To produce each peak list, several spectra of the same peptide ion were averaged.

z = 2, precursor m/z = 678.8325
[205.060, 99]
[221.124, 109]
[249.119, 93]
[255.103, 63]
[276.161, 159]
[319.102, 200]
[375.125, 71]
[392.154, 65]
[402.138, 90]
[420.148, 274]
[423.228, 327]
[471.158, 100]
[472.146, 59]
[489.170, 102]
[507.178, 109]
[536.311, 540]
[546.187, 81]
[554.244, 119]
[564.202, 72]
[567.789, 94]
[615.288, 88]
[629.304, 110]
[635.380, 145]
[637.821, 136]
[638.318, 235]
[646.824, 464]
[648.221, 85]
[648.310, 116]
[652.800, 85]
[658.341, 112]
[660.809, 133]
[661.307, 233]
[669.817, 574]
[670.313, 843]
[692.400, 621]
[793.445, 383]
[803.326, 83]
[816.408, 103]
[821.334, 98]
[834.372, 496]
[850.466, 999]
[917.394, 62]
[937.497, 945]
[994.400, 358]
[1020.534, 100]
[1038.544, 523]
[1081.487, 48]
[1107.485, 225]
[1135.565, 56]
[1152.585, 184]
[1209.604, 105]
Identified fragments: 276.161 = y2 +TR, 423.228 = y3 +F, 536.311 = y4 +L, 635.380 = y5 +V, 692.400 = y6 +G, 793.445 = y7 +T, 850.466 = y8 +G, 937.497 = y9 +S, 1038.544 = y10 +T, 1152.585 = y11 +N, 1209.604 = y12 +G, 205.060 = b2 +M(ox)G, 319.102 = b3 +N, 420.148 = b4 +T, 507.178 = b5 +S, 564.202 = b6 +G, 821.334 = b9 +TGV, 1081.487 = b11 +LF, 1020.534 = y10-H2O, 1135.565 = y11-NH3, 567.789 = y11-H2O(2+), 255.103 = b3-CH4SO, 402.138 = b4-H2O, 489.170 = b5-H2O, 546.187 = b6-H2O, 648.221 = b7-NH3, 803.326 = b9-H2O, 917.394 = b10-NH3, 392.154 = a4, 646.824 = parent-CH4SO(2+), 669.817 = parent-H2O(2+), 670.313 = parent-NH3(2+), 221.124 = FT-CO internal, 249.119 = FT internal
Proposed sequence: M(ox)GNTSGTGVLFTR
Confidence: secure, 99%
Formula: C56H93N17O20S
Explained intensity: 76%
Residues whose order the peaks leave open: T12-R13

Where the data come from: Sample species: Zea mays. Precursors were fragmented using CID.